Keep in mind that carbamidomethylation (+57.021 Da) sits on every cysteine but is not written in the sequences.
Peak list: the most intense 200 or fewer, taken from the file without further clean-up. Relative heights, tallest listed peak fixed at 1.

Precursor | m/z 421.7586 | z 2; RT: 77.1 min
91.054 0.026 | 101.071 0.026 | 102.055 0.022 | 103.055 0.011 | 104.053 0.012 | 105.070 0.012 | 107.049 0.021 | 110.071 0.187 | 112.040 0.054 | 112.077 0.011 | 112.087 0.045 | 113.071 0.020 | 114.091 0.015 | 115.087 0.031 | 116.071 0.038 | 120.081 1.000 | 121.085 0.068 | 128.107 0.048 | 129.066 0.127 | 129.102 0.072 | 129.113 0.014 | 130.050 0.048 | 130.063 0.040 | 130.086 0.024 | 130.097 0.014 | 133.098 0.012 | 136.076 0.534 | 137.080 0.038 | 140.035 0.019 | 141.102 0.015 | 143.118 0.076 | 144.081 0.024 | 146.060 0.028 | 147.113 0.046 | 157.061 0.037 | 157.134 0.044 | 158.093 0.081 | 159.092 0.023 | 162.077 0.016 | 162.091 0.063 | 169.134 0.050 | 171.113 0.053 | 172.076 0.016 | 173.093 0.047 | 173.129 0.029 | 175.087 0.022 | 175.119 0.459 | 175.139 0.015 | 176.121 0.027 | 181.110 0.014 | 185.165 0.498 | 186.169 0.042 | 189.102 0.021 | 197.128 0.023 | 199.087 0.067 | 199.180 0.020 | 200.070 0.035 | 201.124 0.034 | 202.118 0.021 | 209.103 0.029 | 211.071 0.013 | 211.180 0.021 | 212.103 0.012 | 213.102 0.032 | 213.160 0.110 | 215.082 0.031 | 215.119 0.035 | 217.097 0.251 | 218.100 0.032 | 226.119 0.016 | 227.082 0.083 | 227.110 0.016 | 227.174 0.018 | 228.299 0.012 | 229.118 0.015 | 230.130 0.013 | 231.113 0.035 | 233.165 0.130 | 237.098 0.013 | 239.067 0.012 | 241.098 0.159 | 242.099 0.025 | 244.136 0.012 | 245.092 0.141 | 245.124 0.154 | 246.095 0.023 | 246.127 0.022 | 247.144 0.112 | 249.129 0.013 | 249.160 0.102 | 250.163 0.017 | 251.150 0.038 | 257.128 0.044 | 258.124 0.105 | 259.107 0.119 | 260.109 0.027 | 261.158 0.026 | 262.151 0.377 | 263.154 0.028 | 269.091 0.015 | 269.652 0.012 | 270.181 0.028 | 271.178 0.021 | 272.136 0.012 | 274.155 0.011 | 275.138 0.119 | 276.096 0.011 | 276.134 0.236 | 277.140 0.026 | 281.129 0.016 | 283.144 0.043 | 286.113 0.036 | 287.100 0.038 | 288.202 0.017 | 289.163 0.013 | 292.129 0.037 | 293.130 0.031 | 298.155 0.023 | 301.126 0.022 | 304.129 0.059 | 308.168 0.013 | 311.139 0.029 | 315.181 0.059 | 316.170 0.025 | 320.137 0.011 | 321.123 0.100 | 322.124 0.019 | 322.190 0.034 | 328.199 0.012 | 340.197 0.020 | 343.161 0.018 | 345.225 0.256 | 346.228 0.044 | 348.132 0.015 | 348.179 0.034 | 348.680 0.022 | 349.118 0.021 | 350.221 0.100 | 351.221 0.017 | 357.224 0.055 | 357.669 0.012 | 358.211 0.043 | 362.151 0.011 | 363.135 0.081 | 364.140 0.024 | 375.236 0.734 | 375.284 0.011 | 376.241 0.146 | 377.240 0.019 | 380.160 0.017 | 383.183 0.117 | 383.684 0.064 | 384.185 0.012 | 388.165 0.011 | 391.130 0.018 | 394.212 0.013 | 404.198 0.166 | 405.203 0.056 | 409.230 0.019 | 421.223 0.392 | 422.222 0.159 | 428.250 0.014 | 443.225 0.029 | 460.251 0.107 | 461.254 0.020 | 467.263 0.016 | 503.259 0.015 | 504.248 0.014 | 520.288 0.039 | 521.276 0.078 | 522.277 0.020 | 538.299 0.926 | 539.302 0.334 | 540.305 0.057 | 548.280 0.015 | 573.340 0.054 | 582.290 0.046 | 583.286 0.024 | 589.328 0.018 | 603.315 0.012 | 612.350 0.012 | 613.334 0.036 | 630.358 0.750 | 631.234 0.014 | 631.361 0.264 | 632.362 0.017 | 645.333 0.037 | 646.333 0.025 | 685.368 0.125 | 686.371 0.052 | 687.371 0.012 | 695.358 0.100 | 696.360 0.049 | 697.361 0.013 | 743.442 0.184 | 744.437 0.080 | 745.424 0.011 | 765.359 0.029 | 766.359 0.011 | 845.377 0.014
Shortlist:
- VLGIN[+0.9840]GLR	secure
Error: +0.6 ppm; Intensity explained: 22%; Cleavages seen: 7 of 7; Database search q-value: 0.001; Observed mass: 841.503 Da; Order taken from the database: none
Ion assignments: imm(R-NH3) (112.087); imm(R) (129.113); y1-NH3 (158.093); y1 (175.119); y1 isotope (176.121); a2 (185.165); a2 isotope (186.169); b2 (213.160); b3 (270.181); y2-NH3 (271.178); y2 (288.202); y3-NH3 (328.199); internal GIN[+0.9840]G (343.161); y3 (345.225); y3 isotope (346.228); y4-NH3 (443.225); y4 (460.251); y4 isotope (461.254); y5 (573.340); y6-NH3 (613.334); y6 (630.358); y6 isotope (631.361); y6 2nd isotope (632.362); y7 (743.442)

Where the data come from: The sample was sourced from Bombyx mori. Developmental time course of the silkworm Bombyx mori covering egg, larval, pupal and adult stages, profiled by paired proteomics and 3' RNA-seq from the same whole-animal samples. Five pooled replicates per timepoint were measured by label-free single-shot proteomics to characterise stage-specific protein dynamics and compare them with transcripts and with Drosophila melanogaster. Sample conditions: material: whole animal; time: egg, freshly laid (white); stage: egg. Proteins were digested with trypsin. MS instrument: Orbitrap Exploris 480 | fragmentation: HCD.